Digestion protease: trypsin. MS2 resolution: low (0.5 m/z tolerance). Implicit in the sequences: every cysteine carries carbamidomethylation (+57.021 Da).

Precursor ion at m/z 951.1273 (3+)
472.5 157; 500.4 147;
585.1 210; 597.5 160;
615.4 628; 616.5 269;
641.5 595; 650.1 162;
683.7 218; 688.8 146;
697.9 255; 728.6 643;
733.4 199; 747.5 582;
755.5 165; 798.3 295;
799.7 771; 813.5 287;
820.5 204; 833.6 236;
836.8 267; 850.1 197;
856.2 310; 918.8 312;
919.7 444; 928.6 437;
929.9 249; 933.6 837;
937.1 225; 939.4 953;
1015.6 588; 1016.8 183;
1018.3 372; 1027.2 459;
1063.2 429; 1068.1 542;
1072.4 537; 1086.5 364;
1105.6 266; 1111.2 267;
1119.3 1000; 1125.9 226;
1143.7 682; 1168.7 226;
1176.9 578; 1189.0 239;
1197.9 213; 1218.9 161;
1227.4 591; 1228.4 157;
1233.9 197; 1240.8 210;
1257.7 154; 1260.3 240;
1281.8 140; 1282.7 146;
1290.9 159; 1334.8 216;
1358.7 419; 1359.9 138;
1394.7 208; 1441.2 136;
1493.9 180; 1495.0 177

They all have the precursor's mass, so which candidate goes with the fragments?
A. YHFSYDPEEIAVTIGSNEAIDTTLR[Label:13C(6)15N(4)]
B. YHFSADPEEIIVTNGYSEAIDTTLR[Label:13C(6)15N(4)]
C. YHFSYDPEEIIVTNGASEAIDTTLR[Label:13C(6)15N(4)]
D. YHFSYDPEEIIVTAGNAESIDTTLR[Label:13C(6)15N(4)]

C (YHFSYDPEEIIVTNGASEAIDTTLR[Label:13C(6)15N(4)]). Totals of matched b and y ions: 17 for A, 11 for B, 25 for C and 22 for D.

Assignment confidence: high, 99%
Labelled peaks:
- 1119.3: b20(2+)
- 799.7: y7
- 1143.7: y11
- 728.6: y6
- 615.4: y5
- 641.5: b10(2+)
- 1227.4: b22(2+)
- 1015.6: y9
- 747.5: b12(2+)
- 1176.9: b21(2+)
- 1027.2: b18(2+)
- 928.6: y8
- 1358.7: y13
- 1018.3: b18-H2O(2+)
- 1086.5: y10
- 918.8: b16(2+)
- 798.3: b13(2+)
- 813.5: b6
- 616.5: y5 isotope
- 697.9: b11(2+)
- 585.1: b9(2+)
- 1394.7: b11
- 1016.8: y9 isotope
- 1493.9: b12
- 1495.0: b12 isotope
- 597.5: y5-H2O
- 1257.7: y12
- 500.4: y4
- 1281.8: b10
- 1359.9: y13 isotope